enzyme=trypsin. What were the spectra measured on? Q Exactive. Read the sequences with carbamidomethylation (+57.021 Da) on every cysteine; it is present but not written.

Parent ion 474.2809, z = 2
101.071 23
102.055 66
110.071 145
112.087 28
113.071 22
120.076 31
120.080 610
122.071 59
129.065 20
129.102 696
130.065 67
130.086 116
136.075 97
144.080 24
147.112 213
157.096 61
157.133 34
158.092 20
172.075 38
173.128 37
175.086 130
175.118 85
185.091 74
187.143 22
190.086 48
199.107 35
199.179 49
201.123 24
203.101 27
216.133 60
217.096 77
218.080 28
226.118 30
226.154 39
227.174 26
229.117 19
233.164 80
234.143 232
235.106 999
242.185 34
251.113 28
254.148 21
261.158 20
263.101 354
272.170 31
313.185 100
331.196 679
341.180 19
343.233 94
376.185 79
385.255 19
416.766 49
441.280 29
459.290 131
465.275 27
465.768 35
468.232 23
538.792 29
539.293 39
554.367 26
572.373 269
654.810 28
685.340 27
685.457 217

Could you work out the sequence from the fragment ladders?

Precursor m/z 474.2809, charge 2+, neutral mass 946.547 Da.

Series: y; read from: C-terminus; start: water plus a proton (19.018):
y1 147.112: +128.094 = K
y2 234.143: +87.031 = S
y3 331.196: +97.053 = P
y4 459.290: +128.094 = K
y5 572.373: +113.083 = L/I
y6 685.457: +113.084 = L/I
Last y ion to whole peptide (MH+): 262.10 = a gap that could be D + F, or M + M

Reading the b ions from the N-terminus, with a proton (1.007) as the start:
b2 263.101: +262.094 = a gap that could be D + F, or M + M
b3 376.185: +113.084 = L/I

Combined: {262.094}LLKPSK. These steps give only the mass of each gap. Read L as L or I.

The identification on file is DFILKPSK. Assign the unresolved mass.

262.094: DF, 262.095 by calculation
Calculated mass 946.549 Da; observed 946.547 Da.

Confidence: 0.99
Assignments:
ion	m/z
imm(F)	120.080
y1-H2O	129.102
y1-NH3	130.086
y1	147.112
int(PS-CO)	157.096
int(PS)	185.091
int(IL-CO)	199.179
y2-H2O	216.133
int(KP)	226.154
int(IL)	227.174
int(FI-CO)	233.164
y2	234.143
a2	235.106
int(LK)	242.185
int(FI)	261.158
b2	263.101
y3-H2O	313.185
y3	331.196
y6++	343.233
b3	376.185
y7++	416.766
y4-H2O	441.280
y4	459.290
precursor-H2O++	465.275
precursor-NH3++	465.768
y5-H2O	554.367
y5	572.373
y6	685.457